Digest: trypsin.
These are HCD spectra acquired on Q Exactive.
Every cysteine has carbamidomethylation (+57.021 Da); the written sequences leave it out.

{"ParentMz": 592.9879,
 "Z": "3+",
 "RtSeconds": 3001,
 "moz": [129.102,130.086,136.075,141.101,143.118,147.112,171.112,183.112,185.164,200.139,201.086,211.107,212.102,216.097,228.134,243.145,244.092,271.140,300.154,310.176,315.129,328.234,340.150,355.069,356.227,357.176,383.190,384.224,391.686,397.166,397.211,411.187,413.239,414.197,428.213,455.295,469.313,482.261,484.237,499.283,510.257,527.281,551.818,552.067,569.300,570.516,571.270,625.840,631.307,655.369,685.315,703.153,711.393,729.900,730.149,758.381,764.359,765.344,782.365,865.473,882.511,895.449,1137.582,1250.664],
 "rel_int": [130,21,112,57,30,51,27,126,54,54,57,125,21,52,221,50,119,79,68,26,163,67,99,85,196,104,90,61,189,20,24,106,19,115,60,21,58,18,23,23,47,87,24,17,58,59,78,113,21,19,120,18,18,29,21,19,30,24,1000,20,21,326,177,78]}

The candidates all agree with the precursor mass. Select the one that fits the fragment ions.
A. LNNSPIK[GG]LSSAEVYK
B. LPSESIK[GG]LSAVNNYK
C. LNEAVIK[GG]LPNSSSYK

It is C, LNEAVIK[GG]LPNSSSYK.

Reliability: 0.99
Assignments: y(7)+ (782.365); y(8)+ (895.449); b(2)+ (228.134); int(IK[GG]) (356.227); y(7)++ (391.686); y(9)+ (1137.582); int(NEA) (315.129); y(1)-H2O+ (129.102); b(2)-NH3+ (211.107); y(6)+ (685.315); int(NE) (244.092); int(NEAV) (414.197); y(10)++ (625.840); immonium Y (136.075); b(4)-NH3+ (411.187); b(3)+ (357.176); b(3)-NH3+ (340.150); b(5)+ (527.281); y(5)+ (571.270); y(10)+ (1250.664); int(EAV) (300.154); int(IK[GG]-CO) (328.234); b(4)+ (428.213); int(IK[GG]L) (469.313); y(9)++ (569.300); int(EA) (201.086); a(2)+ (200.139); int(NE-CO) (216.097); y(1)+ (147.112); b(5)-NH3+ (510.257); y(7)-H2O+ (764.359); int(AV-CO) (143.118); int(AV) (171.112); y(2)+ (310.176); y(3)+ (397.211); y(7)-NH3+ (765.344); y(4)+ (484.237); a(5)+ (499.283); y(1)-NH3+ (130.086); int(PN) (212.102); int(VIK[GG]) (455.295); b(7)-NH3+ (865.473); int(EAVI) (413.239)